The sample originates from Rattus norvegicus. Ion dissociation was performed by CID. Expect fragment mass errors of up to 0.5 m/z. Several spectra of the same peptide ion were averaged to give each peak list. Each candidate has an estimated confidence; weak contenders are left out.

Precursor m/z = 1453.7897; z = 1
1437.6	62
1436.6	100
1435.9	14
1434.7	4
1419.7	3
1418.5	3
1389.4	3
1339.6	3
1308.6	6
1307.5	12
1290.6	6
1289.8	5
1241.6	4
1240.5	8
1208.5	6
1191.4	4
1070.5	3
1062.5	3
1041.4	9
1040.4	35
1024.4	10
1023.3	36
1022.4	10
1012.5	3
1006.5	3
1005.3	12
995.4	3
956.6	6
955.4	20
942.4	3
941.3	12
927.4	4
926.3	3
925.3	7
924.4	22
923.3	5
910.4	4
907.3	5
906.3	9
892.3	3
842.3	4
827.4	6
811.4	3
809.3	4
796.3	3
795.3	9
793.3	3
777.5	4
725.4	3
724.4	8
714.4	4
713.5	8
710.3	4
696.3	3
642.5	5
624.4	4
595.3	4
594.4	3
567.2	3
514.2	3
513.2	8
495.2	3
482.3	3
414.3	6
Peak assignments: y8 at 842.3 | y9 at 955.4 | y12 at 1240.5 | y13 at 1339.6 | b9 at 941.3 | b10 at 1040.4 | b13 at 1307.5 | b8-NH3 at 795.3 | b9-H2O at 923.3 | b10-H2O at 1022.4 | b10-NH3 at 1023.3 | precursor-NH3 at 1436.6 | b8-NH3+i at 796.3 | b9+i at 942.4 | y9+i at 956.6 | b10-NH3+i at 1024.4 | b10+i at 1041.4 | y12+i at 1241.6 | b13+i at 1308.6
Ranked matches:
  NVGLDIEAEVPAVK (99%)
Molecular formula: C64H108N16O22; Explained intensity: 50%; Bonds covered: 7 of 13; Order not fixed by the main ion series: G3-D5, E7-E9, P11-V13